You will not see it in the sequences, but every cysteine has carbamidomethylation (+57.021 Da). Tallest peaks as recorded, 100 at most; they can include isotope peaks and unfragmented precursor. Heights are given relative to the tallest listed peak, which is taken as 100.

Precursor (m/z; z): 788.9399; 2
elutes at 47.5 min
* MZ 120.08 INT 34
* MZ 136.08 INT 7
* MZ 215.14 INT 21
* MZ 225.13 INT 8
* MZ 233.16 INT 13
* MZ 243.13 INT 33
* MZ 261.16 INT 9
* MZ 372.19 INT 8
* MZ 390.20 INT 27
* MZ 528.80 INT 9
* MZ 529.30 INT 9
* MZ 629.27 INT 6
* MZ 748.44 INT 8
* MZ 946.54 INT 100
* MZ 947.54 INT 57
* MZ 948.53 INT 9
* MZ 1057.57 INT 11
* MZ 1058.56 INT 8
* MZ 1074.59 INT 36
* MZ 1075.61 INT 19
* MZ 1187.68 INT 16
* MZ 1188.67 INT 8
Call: EIFIQPTPIVTYR (0.90)
PTMs: none
Formula: C75H117N17O20
Matched intensity: 91%
Cleavages seen: 5 of 12
Organism: Homo sapiens
Stretches of unproven order: E1-I2, P6-T7, P8-R13
Annotated peaks: 748.44 = y6+; 946.54 = y8+; 1074.59 = y9+; 1187.68 = y10+; 243.13 = b2+; 390.20 = b3+; 1057.57 = y9-NH3+; 528.80 = y9-H2O++; 225.13 = b2-H2O+; 372.19 = b3-H2O+; 215.14 = a2+; 233.16 = int. IF-CO; 261.16 = int. IF; 120.08 = immonium F; 136.08 = immonium Y; 529.30 = y9-H2O++ isotope; 947.54 = y8+ isotope; 948.53 = y8+ 2nd isotope

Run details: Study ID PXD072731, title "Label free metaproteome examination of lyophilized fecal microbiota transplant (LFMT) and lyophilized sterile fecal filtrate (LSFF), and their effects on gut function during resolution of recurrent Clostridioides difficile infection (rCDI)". Organism(s): Homo sapiens. Digest: trypsin. The measurements used Orbitrap Exploris 480 as the mass spectrometer and HCD for fragmentation.